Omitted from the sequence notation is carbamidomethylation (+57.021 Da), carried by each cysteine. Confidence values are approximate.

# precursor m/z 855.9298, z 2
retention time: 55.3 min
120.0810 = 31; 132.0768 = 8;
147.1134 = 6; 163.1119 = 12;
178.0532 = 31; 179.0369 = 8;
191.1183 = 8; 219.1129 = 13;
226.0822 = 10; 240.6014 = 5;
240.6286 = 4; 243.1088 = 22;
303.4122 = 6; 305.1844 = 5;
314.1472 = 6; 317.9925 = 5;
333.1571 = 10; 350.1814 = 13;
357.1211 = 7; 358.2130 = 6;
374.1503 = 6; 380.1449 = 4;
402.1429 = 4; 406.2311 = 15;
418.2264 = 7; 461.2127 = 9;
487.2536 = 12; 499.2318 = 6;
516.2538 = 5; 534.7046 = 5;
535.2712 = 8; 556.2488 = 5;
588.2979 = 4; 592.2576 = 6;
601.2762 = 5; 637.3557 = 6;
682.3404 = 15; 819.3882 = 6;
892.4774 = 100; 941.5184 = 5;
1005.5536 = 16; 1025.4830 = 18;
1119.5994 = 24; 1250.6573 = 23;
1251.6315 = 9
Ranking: {"FANQMNIPLFETSAK": 0.99}
Modifications: none
Theoretical neutral mass: 1709.8447 Da
Error: +0.2 ppm
Matched intensity: 64%
Bonds covered: 11 of 14
Observed mass: 1709.845 Da
Order taken from the database: F1-A2, P8-L9, S13-A14
Labelled peaks: 120.0810 (immonium F), 147.1134 (y1), 191.1183 (a2), 219.1129 (b2), 243.1088 (internal-NQ), 305.1844 (y3), 314.1472 (internal-ANQ), 333.1571 (b3), 358.2130 (internal-PLF), 374.1503 (internal-NQM), 406.2311 (y4), 461.2127 (b4), 487.2536 (internal-PLFE), 535.2712 (y5), 592.2576 (b5), 682.3404 (y6), 819.3882 (b7), 892.4774 (y8), 1005.5536 (y9), 1119.5994 (y10), 1250.6573 (y11)

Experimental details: Proteins were subjected to digestion with trypsin. Acquisition: HCD on Q Exactive.